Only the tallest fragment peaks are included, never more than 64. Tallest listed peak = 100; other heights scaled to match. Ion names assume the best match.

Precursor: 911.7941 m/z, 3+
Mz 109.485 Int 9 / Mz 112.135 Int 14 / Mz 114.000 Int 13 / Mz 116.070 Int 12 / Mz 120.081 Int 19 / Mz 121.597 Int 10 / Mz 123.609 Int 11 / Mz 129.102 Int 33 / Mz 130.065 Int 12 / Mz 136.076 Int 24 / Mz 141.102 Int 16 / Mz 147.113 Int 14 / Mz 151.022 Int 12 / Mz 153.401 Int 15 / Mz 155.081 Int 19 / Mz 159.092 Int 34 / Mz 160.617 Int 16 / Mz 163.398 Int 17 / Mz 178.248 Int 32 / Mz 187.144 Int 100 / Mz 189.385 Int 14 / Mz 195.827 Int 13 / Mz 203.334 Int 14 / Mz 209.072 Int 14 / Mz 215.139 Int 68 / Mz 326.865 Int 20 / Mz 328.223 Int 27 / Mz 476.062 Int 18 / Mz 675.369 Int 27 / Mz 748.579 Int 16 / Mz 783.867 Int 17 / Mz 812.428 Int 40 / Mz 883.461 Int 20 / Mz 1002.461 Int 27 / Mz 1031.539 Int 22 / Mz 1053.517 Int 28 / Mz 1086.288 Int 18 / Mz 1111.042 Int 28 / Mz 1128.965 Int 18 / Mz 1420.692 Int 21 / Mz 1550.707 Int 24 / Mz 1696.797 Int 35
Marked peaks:
120.081 → imm. F
129.102 → y1-H2O
147.113 → y1
155.081 → int GP
159.092 → imm. W
187.144 → a2
215.139 → b2
328.223 → b3
675.369 → y7
812.428 → y8
883.461 → y9
1053.517 → y20^2+
1420.692 → y13
1696.797 → y15
Sequence: TILWNGPVGVFEFENFAHGTGEIAK (very likely)
Modifications: none; Error: +0.2 ppm; Bond coverage: 9 of 24; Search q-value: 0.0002; Observed mass: 2732.360 Da

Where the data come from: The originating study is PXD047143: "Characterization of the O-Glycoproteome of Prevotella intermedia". The biological material was derived from Prevotella intermedia ATCC 25611 = DSM 20706. Recorded for this sample: strain: ATCC 25611. The protease used was trypsin. These spectra were measured on Orbitrap Fusion Lumos.